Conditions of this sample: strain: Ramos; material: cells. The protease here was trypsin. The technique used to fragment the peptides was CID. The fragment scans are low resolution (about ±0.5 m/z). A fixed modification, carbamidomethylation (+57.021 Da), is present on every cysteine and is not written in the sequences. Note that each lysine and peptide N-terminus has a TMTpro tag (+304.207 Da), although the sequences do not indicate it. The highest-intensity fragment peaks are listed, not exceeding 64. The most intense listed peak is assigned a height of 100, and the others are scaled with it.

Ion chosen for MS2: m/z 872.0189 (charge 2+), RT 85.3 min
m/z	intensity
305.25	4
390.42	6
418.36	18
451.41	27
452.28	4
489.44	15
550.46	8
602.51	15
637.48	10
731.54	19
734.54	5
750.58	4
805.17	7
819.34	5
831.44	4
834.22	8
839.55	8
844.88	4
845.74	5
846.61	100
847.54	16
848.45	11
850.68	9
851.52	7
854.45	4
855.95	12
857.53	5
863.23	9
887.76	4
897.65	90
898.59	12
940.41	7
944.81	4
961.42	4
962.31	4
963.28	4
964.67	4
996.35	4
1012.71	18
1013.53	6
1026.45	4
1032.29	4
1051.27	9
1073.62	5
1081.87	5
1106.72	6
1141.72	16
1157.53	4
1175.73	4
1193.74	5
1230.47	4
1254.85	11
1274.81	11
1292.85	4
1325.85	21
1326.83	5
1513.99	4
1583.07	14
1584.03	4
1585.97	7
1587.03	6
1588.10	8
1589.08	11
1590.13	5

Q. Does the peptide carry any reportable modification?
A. No, nothing to report.

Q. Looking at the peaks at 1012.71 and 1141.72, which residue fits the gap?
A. Subtraction gives 129.01, which matches the residue mass of glutamate (E) (129.04).

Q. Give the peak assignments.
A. 451.41 y1, 550.46 y2, 637.48 y3, 897.65 y5, 1012.71 y6, 1141.72 y7, 1254.85 y8, 1325.85 y9, 418.36 b1, 489.44 b2, 602.51 b3, 731.54 b4, 846.61 b5, 1106.72 b7, 1193.74 b8, 1292.85 b9, 1175.73 b8-H2O, 1274.81 b9-H2O, 390.42 a1, 863.23 p-H2O(2+), 452.28 y1 isotope, 847.54 b5 isotope, 898.59 y5 isotope, 1013.53 y6 isotope, 1326.83 y9 isotope

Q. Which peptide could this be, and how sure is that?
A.
1. IAIEDPYSVK (99%)

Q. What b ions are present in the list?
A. b1, b2, b3, b4, b5, b7, b8 and b9.